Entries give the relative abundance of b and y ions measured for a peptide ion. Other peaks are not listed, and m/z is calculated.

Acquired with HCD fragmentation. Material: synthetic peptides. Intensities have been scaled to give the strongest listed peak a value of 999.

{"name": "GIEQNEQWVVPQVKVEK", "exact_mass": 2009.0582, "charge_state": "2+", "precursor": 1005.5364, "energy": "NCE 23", "mz": [147.113, 276.155, 375.224, 428.214, 503.319, 542.257, 602.387, 671.299, 791.933, 799.358, 827.499, 855.962, 867.962, 920.484, 926.567, 932.484, 985.437, 1025.635, 1084.506, 1183.574, 1211.715, 1339.773, 1468.816, 1507.754, 1582.859, 1635.849, 1710.917, 1734.917], "intensity": [23, 38, 49, 15, 102, 34, 36, 70, 86, 77, 999, 141, 21, 207, 326, 89, 108, 195, 186, 368, 227, 102, 65, 44, 58, 28, 18, 35], "ion": ["y(1)", "y(2)", "y(3)", "b(4)", "y(4)", "b(5)", "y(5)", "b(6)", "y(13)++", "b(7)", "y(7)", "y(14)++", "b(15)++", "y(15)++", "y(8)", "b(16)++", "b(8)", "y(9)", "b(9)", "b(10)", "y(10)", "y(11)", "y(12)", "b(13)", "y(13)", "b(14)", "y(14)", "b(15)"]}

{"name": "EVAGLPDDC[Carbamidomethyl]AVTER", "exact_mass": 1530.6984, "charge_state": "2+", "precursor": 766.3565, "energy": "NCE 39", "mz": [175.119, 229.118, 300.155, 304.162, 357.177, 405.209, 504.278, 531.730, 575.315, 735.345, 850.372, 965.399, 1062.452, 1175.536, 1232.558, 1303.595], "intensity": [386, 211, 101, 62, 94, 147, 91, 71, 117, 569, 453, 230, 999, 33, 82, 68], "ion": ["y(1)", "b(2)", "b(3)", "y(2)", "b(4)", "y(3)", "y(4)", "y(9)++", "y(5)", "y(6)", "y(7)", "y(8)", "y(9)", "y(10)", "y(11)", "y(12)"]}

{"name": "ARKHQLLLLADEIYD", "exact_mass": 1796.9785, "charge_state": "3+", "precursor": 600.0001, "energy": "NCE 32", "mz": [134.045, 297.108, 424.267, 480.809, 537.351, 572.869, 630.383, 694.904, 751.446, 847.526, 1388.801], "intensity": [224, 447, 76, 163, 139, 127, 380, 999, 224, 72, 51], "ion": ["y(1)", "y(2)", "b(7)++", "b(8)++", "b(9)++", "b(10)++", "b(11)++", "b(12)++", "b(13)++", "b(7)", "b(12)"]}